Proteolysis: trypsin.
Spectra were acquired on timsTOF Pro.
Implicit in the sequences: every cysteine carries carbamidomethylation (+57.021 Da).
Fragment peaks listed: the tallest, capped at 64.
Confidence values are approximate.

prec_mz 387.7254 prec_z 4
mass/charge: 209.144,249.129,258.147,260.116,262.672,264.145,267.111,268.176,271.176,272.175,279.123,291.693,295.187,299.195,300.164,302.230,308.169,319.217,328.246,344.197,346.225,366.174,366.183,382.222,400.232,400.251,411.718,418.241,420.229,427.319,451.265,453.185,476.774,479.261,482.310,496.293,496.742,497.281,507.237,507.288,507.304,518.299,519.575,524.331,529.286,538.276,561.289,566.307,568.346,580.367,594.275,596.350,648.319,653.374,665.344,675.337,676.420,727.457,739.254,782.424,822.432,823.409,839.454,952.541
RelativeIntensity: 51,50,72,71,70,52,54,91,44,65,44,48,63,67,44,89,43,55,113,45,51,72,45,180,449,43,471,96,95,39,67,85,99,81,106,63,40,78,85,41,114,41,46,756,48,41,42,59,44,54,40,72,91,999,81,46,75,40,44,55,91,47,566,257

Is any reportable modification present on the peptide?
None.

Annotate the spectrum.
524.331 -> y(4); 262.672 -> y(4) 2+; 653.374 -> y(5); 839.454 -> y(6); 420.229 -> y(6) 2+; 952.541 -> y(7); 476.774 -> y(7) 2+; 400.232 -> b(3); 497.281 -> b(4); 596.350 -> b(5); 271.176 -> y(2)-NH3; 507.304 -> y(4)-NH3; 822.432 -> y(6)-NH3; 411.718 -> y(6)-NH3 2+; 268.176 -> b(2)-NH3; 382.222 -> b(3)-H2O; 267.111 -> int. EH; 479.261 -> int. EHVL; 496.293 -> int. PVLW

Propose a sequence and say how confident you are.
RKDPVLWEHVLR (very strong)

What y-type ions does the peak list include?
y4, y5, y6 and y7.

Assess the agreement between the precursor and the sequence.
m/z (calc) = 387.7256; error = -0.5 ppm.

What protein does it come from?
Clathrin heavy chain (EDS130_LOCUS25631, A0A814WMR0, Adineta ricciae), residues 950 to 961; the same sequence is also encoded elsewhere (other genes: 1).

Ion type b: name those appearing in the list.
b3, b4 and b5.